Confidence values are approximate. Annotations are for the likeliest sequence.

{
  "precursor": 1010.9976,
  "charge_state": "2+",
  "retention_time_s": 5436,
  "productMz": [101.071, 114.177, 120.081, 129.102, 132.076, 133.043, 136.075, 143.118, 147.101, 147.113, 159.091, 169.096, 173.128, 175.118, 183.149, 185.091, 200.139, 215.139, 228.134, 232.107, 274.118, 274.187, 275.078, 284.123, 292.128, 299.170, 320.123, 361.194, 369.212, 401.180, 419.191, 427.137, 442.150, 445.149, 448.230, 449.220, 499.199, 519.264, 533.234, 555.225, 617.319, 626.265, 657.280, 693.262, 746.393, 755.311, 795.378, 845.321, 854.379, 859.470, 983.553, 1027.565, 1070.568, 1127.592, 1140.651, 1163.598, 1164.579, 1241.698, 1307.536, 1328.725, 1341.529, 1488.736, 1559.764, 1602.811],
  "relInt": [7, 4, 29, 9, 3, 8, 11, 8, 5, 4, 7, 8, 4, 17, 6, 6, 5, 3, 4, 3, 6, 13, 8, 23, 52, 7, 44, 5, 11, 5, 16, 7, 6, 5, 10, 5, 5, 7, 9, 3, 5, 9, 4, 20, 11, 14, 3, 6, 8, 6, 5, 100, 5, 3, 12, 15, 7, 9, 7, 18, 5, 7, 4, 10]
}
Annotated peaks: 175.118 -> y1 +R, 361.194 -> y2 +W, 448.230 -> y3 +S, 519.264 -> y4 +A, 746.393 -> y6 +NL, 859.470 -> y7 +L, 1027.565 -> y9 +PA, 1140.651 -> y10 +L, 1241.698 -> y11 +T, 1328.725 -> y12 +S, 1602.811 -> y14 +NC(+57.02), 320.123 -> b2 +(+57.02)-DF, 419.191 -> b3 +V, 533.234 -> b4 +N, 693.262 -> b5 +C(+57.02), 401.180 -> b3-H2O, 292.128 -> a2, 169.096 -> int(PA), 200.139 -> int(LN-CO), 215.139 -> int(TL), 228.134 -> int(LN), 274.118 -> int(SW), 275.078 -> int(NC(+57.02)), 299.170 -> int(ALN), 120.081 -> imm. F, 133.043 -> imm. C(cam), 159.091 -> imm. W
Proposed peptide: (+57.02)-DFVNC(+57.02)STLPALNLASWR (prob. 0.60); or D(+57.02)FVNC(+57.02)STLPALNLASWR (prob. 0.15)
Too few site-determining ions to place the modification firmly.
Observed mass: 2019.981 Da

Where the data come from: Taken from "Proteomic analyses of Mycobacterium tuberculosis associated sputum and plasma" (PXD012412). Species listed for the study: Mycobacterium tuberculosis and Homo sapiens. Enzyme used for proteolysis: trypsin. Peptides were fragmented with HCD and the spectra were recorded on Q Exactive.